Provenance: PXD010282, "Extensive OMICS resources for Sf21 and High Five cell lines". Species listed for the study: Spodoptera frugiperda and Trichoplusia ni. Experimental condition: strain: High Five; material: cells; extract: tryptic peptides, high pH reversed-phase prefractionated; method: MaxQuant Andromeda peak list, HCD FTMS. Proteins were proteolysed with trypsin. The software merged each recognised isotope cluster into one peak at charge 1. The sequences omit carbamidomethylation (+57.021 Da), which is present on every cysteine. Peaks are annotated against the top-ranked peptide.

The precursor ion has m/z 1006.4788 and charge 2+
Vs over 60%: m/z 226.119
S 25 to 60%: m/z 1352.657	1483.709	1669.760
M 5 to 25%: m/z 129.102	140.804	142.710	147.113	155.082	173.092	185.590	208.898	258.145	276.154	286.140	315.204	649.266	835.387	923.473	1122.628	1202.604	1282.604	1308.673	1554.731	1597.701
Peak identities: {"226.119": "b3-H2O", "1483.709": "y12", "1352.657": "y11", "1669.760": "y14", "1554.731": "y13", "923.473": "y7", "286.140": "internal AVD", "258.145": "y2-H2O", "835.387": "y14++", "173.092": "b2", "155.082": "b2-H2O", "276.154": "y2", "147.113": "y1", "129.102": "y1-H2O"}
First choice: ATAVDAMDDAKIEEYLEK (fairly confident)
Formula: C86H138N20O33S; Calculated monoisotopic mass: 2010.9456 Da; Precursor error: -1.3 ppm; Explained intensity: 73%; Precursor neutral mass: 2010.943 Da